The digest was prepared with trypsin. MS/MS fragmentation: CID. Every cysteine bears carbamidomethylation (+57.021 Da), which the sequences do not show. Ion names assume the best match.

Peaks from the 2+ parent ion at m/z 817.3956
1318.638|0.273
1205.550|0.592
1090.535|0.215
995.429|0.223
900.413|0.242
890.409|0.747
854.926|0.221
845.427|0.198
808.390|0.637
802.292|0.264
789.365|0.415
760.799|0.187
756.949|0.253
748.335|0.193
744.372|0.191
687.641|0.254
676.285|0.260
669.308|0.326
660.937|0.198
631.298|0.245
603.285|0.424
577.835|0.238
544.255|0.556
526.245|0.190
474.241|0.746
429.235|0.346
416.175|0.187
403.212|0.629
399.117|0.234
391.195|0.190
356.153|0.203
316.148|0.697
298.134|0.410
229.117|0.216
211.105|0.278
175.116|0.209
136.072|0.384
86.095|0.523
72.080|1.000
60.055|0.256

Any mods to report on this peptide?
Negative.

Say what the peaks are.
y1 +R	175.116
y4 +GGN	403.212
y5 +A	474.241
y6 +E	603.285
y7 +W	789.365
y8 +T	890.409
y10 +SL	1090.535
y11 +D	1205.550
y12 +L	1318.638
b3 +TDV	316.148
b4 +L	429.235
b5 +D	544.255
b6 +S	631.298
b7 +L	744.372
b8 +T	845.427
b5-H2O	526.245
prec-H2O++	808.390
int LD	229.117
immonium V	72.080
immonium L/I	86.095

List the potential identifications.
1. TDVLDSLTWEAGGNR (prob. 0.99)

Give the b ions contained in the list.
b3, b4, b5, b6, b7 and b8.

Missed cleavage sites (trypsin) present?
The peptide contains none.

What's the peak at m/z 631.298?
m/z 631.298 is b6: the first 6 residues (TDVLDS), charge 1+.